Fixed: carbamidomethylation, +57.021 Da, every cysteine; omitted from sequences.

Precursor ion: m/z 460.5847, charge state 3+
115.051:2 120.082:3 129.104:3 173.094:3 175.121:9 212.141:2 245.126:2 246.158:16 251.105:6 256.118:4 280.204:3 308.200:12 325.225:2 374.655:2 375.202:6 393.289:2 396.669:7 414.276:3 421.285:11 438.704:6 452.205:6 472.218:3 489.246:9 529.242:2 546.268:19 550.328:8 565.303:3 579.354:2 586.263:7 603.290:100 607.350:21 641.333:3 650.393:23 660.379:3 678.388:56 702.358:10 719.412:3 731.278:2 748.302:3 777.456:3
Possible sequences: {"PPILEGAVGGNEAR": "99%"}
Modified residues: none
Theoretical neutral mass: 1378.7205 Da
Mass error: +8.5 ppm
Intensity explained: 84%
Bonds covered: 11 of 13
Protein match: GTPase-activating protein and VPS9 domain-containing protein 1 (GAPVD1, Q14C86)
Position in protein: 857-870
Order taken from the database: P1-I3
Labelled peaks:
115.051,int(GG)
175.121,y1
245.126,y4++
246.158,y2
280.204,a3
308.200,b3
375.202,y3
393.289,a4
421.285,b4
472.218,y4-NH3
489.246,y4
529.242,y5-NH3
546.268,y5
550.328,b5
579.354,a6
586.263,y6-NH3
603.290,y6
607.350,b6
650.393,a7
660.379,b7-H2O
678.388,b7
702.358,y7
777.456,b8

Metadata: Species sampled: Homo sapiens. Fragmentation technique: HCD.